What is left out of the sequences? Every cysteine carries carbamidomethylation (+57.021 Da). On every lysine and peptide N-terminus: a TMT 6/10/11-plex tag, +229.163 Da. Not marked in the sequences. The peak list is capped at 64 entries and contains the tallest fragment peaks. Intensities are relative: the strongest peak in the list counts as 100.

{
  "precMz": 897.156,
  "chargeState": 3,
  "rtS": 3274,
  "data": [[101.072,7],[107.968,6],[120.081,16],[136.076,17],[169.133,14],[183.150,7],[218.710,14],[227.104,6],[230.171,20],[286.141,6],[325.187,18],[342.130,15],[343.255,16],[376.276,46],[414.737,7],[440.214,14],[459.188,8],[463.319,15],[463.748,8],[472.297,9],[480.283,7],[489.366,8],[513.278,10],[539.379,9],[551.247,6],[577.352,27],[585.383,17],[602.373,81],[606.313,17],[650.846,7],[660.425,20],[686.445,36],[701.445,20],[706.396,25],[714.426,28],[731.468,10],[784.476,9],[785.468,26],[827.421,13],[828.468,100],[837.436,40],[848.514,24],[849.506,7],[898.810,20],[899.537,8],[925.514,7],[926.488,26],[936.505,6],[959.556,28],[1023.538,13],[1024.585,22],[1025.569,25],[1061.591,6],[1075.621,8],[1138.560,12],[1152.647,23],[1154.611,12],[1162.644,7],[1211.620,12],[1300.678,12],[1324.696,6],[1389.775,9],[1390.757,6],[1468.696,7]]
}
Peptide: IPVFPDYTLNPEDPMAGNIK
Est. probability: 90%
Next best: none
Formula: C118[13C]8H195N25[15N]2O35S; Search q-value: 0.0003; Measured neutral mass: 2688.446 Da; Residues the ladder does not order: P2-V3, P5-Y7, L9-N10, P11-D13, P14-M15, G17-N18
Peak labels: imm F at 120.081, imm Y at 136.076, tag ion at 230.171, int(LNP) at 325.187, int(PED) at 342.130, b1 at 343.255, y1 at 376.276, y7²⁺ at 480.283, y2 at 489.366, b3 at 539.379, y10²⁺ at 650.846, y4 at 660.425, b4 at 686.445, y5-NH3 at 714.426, y5 at 731.468, y7 at 959.556, b7 at 1061.591, b8 at 1162.644, y10 at 1300.678, b10 at 1389.775

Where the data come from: Species of origin: Rattus norvegicus. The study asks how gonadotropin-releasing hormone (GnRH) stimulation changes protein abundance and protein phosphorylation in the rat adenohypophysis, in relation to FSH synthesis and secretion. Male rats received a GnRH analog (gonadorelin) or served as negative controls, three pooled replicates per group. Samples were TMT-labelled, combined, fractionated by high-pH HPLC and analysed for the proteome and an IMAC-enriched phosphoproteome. Peptides were produced with trypsin as the protease. The measurements used Q Exactive HF as the mass spectrometer and HCD for fragmentation.